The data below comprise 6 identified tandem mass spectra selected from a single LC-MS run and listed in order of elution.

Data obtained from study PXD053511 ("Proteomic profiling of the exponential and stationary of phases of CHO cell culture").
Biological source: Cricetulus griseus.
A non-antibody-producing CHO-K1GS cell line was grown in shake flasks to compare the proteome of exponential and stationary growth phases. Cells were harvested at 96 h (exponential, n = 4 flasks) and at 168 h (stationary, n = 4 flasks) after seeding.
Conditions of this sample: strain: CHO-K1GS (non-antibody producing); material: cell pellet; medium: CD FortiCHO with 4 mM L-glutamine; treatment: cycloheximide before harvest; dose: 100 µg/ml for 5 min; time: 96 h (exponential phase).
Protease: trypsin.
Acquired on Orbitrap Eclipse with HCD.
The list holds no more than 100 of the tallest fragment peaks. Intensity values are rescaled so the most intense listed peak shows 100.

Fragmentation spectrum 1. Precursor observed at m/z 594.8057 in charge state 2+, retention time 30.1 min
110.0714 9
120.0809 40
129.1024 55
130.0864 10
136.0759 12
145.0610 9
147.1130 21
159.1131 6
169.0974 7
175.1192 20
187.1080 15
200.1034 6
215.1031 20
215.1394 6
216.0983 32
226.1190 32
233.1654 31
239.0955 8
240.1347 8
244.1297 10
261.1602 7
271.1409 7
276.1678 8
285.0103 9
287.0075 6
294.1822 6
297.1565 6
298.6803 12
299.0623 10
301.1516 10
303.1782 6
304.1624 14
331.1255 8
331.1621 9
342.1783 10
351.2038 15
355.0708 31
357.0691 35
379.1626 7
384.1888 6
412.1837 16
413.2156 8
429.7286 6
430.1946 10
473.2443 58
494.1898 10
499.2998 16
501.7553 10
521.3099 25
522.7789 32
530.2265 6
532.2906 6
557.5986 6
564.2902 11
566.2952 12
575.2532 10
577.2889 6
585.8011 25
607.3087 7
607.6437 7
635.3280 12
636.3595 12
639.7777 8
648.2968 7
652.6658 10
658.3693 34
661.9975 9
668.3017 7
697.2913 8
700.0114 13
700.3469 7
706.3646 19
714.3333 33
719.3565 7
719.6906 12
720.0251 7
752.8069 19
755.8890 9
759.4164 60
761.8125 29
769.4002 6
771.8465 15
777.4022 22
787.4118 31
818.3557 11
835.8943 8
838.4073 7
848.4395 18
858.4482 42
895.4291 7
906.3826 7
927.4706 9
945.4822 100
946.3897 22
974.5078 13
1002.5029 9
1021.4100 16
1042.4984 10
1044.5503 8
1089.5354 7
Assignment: GSVSAEHGLGFK (99%)
Monoisotopic mass: 1187.5935 Da; Cleavages seen: 10 of 11; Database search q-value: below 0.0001; Measured neutral mass: 1187.597 Da
Fragment ions: Imm-H (110.07); Imm-F (120.08); y1-H2O (129.10); y1-NH3 (130.09); b2 (145.06); y1 (147.11); b3-H2O (226.12); b3 (244.13); y2 (294.18); b4 (331.16); y3 (351.20); b5-H2O (384.19); y8++ (429.73); y9++ (473.24); y5 (521.31); y10++ (522.78); y11++ (566.30); prec-H2O++ (585.80); y6 (658.37); b7 (668.30); y7-H2O (769.40); y7 (787.41); b9 (838.41); y8 (858.45); b10 (895.43); y9-H2O (927.47); y9 (945.48); b11 (1042.50); y10 (1044.55)

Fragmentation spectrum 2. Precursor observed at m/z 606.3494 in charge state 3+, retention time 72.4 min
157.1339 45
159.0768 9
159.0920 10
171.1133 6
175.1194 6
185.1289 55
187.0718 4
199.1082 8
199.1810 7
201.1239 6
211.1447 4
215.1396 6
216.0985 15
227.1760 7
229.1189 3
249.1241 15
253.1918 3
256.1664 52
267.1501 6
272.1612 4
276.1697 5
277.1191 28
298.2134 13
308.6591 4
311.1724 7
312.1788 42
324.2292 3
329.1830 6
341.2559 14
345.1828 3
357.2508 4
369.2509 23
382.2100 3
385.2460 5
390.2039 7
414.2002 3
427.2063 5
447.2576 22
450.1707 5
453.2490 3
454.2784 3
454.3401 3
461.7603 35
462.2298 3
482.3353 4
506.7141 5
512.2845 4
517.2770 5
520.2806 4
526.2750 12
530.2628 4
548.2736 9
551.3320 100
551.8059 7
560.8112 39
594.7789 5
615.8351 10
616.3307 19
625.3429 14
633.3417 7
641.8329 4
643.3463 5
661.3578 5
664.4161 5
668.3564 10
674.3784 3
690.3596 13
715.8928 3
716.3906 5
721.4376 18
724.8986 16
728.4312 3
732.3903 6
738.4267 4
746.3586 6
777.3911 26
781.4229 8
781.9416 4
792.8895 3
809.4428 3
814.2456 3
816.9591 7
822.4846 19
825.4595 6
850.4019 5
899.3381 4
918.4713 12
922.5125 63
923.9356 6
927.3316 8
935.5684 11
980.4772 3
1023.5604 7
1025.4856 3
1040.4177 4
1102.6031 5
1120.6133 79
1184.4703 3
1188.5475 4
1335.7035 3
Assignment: ALAILSQPTPSLVVDHR (99%)
Monoisotopic mass: 1816.0207 Da; Cleavages seen: 14 of 16; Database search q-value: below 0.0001; Measured neutral mass: 1816.026 Da
Fragment ions: a2 (157.13); PT-CO internal (171.11); y1 (175.12); b2 (185.13); PT internal (199.11); IL-CO internal (199.18); LS internal (201.12); SQ internal (216.10); IL internal (227.18); b3 (256.17); LAI internal (298.21); LSQ-H2O internal (311.17); y2 (312.18); LSQ internal (329.18); a4 (341.26); b4 (369.25); AILS internal (385.25); SQPT internal (414.20); y3 (427.21); y8-NH3++ (453.25); a5 (454.34); y8++ (461.76); b5 (482.34); y9++ (512.28); y4 (526.28); y10-H2O++ (551.81); y10++ (560.81); y11-H2O++ (615.84); y11-NH3++ (616.33); y5 (625.34); y12++ (668.36); y13-H2O++ (715.89); y13-NH3++ (716.39); y13++ (724.90); y6 (738.43); y15++ (816.96); y7 (825.46); y8 (922.51); y9 (1023.56); y10-H2O (1102.60); y10 (1120.61); y12 (1335.70)

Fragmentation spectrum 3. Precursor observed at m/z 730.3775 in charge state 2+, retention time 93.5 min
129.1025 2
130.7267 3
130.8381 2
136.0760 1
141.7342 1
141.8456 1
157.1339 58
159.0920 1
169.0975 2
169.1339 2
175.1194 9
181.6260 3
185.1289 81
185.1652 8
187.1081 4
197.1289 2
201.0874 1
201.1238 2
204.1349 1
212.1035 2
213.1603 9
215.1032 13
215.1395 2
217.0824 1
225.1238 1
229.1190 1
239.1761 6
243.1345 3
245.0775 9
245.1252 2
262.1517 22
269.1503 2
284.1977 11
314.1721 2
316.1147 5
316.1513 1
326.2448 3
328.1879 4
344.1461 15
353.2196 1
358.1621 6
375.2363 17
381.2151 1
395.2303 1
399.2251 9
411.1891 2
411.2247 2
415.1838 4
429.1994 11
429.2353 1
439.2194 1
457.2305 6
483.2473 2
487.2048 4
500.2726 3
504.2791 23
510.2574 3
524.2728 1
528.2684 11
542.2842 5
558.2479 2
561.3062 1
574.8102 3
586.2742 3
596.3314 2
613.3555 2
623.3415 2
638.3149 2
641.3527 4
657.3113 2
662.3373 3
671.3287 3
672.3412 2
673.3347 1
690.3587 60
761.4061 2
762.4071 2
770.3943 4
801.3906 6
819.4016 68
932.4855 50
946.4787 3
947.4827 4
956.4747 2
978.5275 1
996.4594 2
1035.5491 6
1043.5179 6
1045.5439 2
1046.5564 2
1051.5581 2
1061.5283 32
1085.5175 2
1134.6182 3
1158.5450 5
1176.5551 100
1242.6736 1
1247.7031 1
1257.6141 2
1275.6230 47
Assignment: ALVDELEWEISR (99%)
Monoisotopic mass: 1458.7355 Da; Cleavages seen: 10 of 11; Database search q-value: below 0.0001; Measured neutral mass: 1458.740 Da
Fragment ions: a2 (157.13); Imm-W (159.09); y1 (175.12); b2 (185.13); LV-CO internal (185.17); VD-CO internal (187.11); IS internal (201.12); LV internal (213.16); VD internal (215.10); EL-CO internal (215.14); DE-CO internal (217.08); EL-H2O internal (225.12); EL internal (243.13); DE internal (245.08); y2-NH3 (245.13); y2 (262.15); b3 (284.20); LVD internal (328.19); VDE internal (344.15); DEL internal (358.16); y3 (375.24); b4-H2O (381.22); b4 (399.23); LVDE internal (457.23); DELE internal (487.20); a5 (500.27); y4 (504.28); b5-H2O (510.26); b5 (528.27); a6 (613.36); b6-H2O (623.34); y10++ (638.31); b6 (641.35); y5-H2O (672.34); y5-NH3 (673.33); y5 (690.36); b7 (770.39); y6-H2O (801.39); y6 (819.40); y7 (932.49); b8 (956.47); y8-H2O (1043.52); y8 (1061.53); b9 (1085.52); y9-H2O (1158.55); y9 (1176.56); y10-H2O (1257.61); y10 (1275.62)

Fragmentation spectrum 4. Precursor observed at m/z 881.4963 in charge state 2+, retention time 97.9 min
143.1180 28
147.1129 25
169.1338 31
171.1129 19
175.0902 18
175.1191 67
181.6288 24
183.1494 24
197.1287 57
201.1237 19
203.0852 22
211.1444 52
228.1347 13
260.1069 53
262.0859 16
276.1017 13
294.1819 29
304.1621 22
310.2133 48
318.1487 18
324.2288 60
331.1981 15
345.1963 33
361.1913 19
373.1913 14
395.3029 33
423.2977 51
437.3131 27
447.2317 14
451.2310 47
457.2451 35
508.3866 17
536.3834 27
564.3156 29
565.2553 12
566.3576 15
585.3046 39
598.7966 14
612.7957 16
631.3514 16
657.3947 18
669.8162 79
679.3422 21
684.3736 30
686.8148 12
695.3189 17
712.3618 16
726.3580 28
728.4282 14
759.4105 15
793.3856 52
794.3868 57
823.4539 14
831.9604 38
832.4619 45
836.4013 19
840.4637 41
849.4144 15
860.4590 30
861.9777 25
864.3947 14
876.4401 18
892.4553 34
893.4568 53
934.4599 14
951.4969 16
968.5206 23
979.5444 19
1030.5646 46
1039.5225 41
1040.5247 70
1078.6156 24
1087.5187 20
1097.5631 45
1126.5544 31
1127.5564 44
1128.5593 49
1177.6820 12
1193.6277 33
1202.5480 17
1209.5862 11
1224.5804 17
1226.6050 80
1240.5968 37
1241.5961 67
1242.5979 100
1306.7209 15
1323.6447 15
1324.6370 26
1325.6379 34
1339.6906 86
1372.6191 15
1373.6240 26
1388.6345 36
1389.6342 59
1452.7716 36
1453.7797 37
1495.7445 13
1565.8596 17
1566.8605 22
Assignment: VPLLLEEQGVVQYFK (99%)
Monoisotopic mass: 1760.9713 Da; Cleavages seen: 14 of 14; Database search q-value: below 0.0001; Measured neutral mass: 1760.978 Da
Fragment ions: y1 (147.11); a2 (169.13); b2 (197.13); y2 (294.18); b3 (310.21); PLL internal (324.23); a4 (395.30); b4 (423.30); PLLL internal (437.31); y3 (457.25); a5 (508.39); b5 (536.38); PLLLE internal (566.36); y4 (585.30); y5 (684.37); y14-NH3++ (823.45); y14++ (831.96); y14++ M+1 (832.46); y7 (840.46); y8-NH3 (951.50); y8 (968.52); b9 (979.54); b10 (1078.62); y9 (1097.56); b11 (1177.68); y10-NH3 (1209.59); y10 (1226.61); y11 (1339.69); y12 (1452.77); y12 M+1 (1453.78); y13 (1565.86); y13 M+1 (1566.86)

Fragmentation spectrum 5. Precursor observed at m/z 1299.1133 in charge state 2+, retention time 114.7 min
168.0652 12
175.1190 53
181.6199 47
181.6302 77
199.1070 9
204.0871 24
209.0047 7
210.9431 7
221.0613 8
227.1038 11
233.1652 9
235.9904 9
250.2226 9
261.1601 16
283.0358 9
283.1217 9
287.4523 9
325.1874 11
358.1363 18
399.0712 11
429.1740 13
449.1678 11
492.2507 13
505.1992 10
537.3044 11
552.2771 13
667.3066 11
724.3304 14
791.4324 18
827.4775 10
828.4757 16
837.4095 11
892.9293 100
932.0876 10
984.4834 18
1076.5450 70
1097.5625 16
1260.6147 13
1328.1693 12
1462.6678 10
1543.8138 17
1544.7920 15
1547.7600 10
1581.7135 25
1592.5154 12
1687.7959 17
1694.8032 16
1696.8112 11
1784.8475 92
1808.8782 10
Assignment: NQDAFDVIITDSSDPMGPAESLFK (90%)
Monoisotopic mass: 2596.2003 Da; Cleavages seen: 6 of 23; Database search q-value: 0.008; Measured neutral mass: 2596.212 Da
Fragment ions: b3 (358.14); b4 (429.17); y7 (791.43); y10 (1076.55); y14-H2O (1462.67); y15 (1581.71); y16 (1694.80)
Probably mixed in: LFEYGGFPPESNYLFLGDYVDR (2+), giving y1 (175.12); b2 (261.16); y4 (552.28); b6 (667.31); y6 (724.33); y7 (837.41); y8 (984.48); y9 (1097.56); y14 (1687.80); y15 (1784.85)

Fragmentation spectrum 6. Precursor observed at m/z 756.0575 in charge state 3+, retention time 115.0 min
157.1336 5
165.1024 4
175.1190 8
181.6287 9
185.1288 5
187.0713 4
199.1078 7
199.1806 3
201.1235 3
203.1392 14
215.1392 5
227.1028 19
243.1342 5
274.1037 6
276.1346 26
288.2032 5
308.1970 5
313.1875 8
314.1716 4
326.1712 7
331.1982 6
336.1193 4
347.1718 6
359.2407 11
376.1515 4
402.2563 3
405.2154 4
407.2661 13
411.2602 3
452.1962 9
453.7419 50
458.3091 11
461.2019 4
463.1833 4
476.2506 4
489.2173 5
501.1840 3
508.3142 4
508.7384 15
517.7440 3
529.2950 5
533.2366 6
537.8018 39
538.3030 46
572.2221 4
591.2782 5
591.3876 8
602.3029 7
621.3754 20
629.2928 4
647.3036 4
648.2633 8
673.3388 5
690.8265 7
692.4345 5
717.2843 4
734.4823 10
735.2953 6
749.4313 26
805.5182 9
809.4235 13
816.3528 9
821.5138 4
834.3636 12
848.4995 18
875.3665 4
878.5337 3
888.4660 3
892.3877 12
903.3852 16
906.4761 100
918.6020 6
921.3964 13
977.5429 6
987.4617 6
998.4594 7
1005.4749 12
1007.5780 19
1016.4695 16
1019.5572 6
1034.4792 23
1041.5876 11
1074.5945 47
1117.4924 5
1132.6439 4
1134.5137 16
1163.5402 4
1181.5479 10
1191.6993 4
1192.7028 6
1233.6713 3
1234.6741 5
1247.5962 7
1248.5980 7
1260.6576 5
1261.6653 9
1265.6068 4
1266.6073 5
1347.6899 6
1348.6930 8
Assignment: ELFQEMNIELIPPYMIASK (90%)
Monoisotopic mass: 2265.1425 Da; Cleavages seen: 8 of 18; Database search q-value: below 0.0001; Measured neutral mass: 2265.151 Da
Fragment ions: y4-NH3++ (201.12); a2 (215.14); b2 (243.13); IPP internal (308.20); y7++ (405.22); y8++ (453.74); PPYM internal (489.22); PPYMI internal (602.30); b5-H2O (629.29); b5 (647.30); PPYMIA internal (673.34); y7 (809.42); b7-NH3 (875.37); y8-H2O (888.47); b7 (892.39); y8 (906.48); b8-H2O (987.46); b8 (1005.47); y9 (1019.56); b9-NH3 (1117.49); y10 (1132.64); b9 (1134.51); b10 (1247.60); b10 M+1 (1248.60)
Probably mixed in: LAPPLVTLLSGEPEVQYVALR (3+), giving y1 (175.12); b2 (185.13); y2 (288.20); y3 (359.24); y4 (458.31); b6 (591.39); y5 (621.38); b7 (692.43); y6 (749.43); b8 (805.52); y7 (848.50); b9 (918.60); y8 (977.54); y9 (1074.59); b12 (1191.70); y11 (1260.66); y12 (1347.69)